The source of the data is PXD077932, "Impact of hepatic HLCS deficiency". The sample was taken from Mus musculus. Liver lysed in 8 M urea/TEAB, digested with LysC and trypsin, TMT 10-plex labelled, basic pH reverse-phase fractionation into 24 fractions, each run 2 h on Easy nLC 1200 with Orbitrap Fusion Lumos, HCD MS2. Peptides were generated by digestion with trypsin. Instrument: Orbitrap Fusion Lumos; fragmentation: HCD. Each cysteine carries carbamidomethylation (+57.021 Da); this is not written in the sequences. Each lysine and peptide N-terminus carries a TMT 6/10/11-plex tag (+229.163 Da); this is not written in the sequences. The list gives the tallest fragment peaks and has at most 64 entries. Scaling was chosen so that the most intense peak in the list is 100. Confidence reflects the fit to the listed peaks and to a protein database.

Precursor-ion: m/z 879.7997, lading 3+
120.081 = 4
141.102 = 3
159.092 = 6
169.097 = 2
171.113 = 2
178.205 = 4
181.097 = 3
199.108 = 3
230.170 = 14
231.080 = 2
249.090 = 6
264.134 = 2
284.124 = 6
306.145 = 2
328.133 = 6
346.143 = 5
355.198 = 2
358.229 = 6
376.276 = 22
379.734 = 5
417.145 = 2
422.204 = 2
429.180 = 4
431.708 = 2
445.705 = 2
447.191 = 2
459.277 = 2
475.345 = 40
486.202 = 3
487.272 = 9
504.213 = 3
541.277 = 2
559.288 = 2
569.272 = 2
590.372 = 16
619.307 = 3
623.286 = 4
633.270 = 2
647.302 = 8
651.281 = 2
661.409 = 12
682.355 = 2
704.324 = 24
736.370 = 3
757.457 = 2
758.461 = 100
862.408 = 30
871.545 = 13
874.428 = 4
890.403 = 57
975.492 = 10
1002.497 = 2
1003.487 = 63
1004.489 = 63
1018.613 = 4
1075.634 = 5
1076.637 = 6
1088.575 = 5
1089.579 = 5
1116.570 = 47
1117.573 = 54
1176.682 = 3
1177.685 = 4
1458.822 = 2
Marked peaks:
376.276	y1 +K
475.345	y2 +V
590.372	y3 +D
661.409	y4 +A
758.461	y5 +P
379.734	y5++
871.545	y6 +L
1018.613	y7 +F
1075.634	y8 +G
1176.682	y9 +T
358.229	b1 +Q
487.272	b2 +E
647.302	b3 +C
704.324	b4 +G
890.403	b5 +W
1003.487	b6 +L
1116.570	b7 +L
459.277	a2
619.307	a3
862.408	a5
975.492	a6
1088.575	a7
141.102	internal-PA-CO
169.097	internal-PA
171.113	internal-PT-CO
181.097	internal-PT-H2O
199.108	internal-PT
231.080	internal-TM[Oxidation]-H2O
249.090	internal-TM[Oxidation]
284.124	internal-PAD
306.145	internal-TGF
328.133	internal-PTM[Oxidation]-H2O
346.143	internal-PTM[Oxidation]
447.191	internal-PTM[Oxidation]T
504.213	internal-PTM[Oxidation]TG
651.281	internal-PTM[Oxidation]TGF
120.081	Imm-F
159.092	Imm-W
230.170	intact tag
1004.489	b6 M+1
1076.637	y8 M+1
1089.579	a7 M+1
1117.573	b7 M+1
1177.685	y9 M+1
Likeliest peptide: QECGWLLPTM[Oxidation]TGFLPADVK 99%
Mods: oxidation on M10
Chemical formula: C114[13C]8H191N25[15N]2O33S2
Calculated monoisotopic mass: 2636.3748 Da
Error: +0.9 ppm
Bond coverage: 16 of 18
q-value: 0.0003
Protein's organism: Mus musculus